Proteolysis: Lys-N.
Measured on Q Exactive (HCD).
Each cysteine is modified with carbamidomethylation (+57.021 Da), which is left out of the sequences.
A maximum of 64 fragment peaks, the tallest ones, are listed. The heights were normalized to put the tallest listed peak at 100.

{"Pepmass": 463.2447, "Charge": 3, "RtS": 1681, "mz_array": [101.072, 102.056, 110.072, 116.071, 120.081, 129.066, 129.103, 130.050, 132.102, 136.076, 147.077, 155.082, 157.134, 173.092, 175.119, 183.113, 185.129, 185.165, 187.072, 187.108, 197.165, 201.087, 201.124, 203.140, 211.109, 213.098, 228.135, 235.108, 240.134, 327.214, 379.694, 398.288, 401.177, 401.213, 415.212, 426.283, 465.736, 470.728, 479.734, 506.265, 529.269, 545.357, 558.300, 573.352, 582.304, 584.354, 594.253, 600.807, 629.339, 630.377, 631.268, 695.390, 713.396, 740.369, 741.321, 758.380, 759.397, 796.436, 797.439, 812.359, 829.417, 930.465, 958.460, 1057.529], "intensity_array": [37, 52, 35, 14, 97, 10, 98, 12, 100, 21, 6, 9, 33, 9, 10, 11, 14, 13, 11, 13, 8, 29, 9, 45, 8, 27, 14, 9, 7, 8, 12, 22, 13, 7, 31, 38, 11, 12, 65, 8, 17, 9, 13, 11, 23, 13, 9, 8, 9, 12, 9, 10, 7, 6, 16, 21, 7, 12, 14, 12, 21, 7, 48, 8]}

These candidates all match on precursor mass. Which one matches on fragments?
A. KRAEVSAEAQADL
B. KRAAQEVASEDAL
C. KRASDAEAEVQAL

C; KRASDAEAEVQAL. In terms of matched b and y ions, the counts are 2 for A, 2 for B and 13 for C.

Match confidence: 99%
Fragment matches:
ion	m/z
imm Q	101.072
imm E	102.056
y1	132.102
y2-H2O	185.129
y2	203.140
b7²⁺	379.694
b8²⁺	415.212
b9-H2O²⁺	470.728
b9²⁺	479.734
b10²⁺	529.269
b5	558.300
b6	629.339
b7-H2O	740.369
b7	758.380
y7	759.397
b8	829.417
a9	930.465
b9	958.460
b10	1057.529